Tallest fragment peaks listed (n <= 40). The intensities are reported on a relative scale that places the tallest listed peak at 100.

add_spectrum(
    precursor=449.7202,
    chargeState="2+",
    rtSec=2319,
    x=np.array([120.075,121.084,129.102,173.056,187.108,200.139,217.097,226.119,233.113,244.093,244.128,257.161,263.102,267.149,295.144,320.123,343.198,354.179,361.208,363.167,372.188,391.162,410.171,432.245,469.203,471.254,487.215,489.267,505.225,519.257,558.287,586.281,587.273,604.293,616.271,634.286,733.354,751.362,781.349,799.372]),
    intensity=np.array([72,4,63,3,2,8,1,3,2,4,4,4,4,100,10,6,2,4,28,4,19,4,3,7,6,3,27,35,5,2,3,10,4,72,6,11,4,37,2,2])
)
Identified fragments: 233.113 y2 +DV; 361.208 y3 +K; 432.245 y4 +A; 489.267 y5 +G; 604.293 y6 +D; 751.362 y7 +F; 295.144 b2 +FF; 410.171 b3 +D; 781.349 b7; 343.198 y3-H2O; 471.254 y5-H2O; 586.281 y6-H2O; 587.273 y6-NH3; 733.354 y7-H2O; 267.149 a2; 173.056 int(DG); 200.139 int(AK); 244.093 int(DGA); 244.128 int(KD); 257.161 int(GAK); 263.102 int(FD); 320.123 int(FDG); 372.188 int(DGAK); 391.162 int(FDGA)
What it could be: {"FFDGAKDV": "99%"}
Formula: C42H59N9O13; Error: +2.9 ppm; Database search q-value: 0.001; From protein: Zinc finger protein 217 (ZNF217, O75362); Protein's organism: Homo sapiens

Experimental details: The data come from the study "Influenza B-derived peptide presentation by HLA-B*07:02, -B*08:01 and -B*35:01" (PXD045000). In terms of species, the sample is from Homo sapiens. The samples were not digested with a protease. The data come from Q Exactive.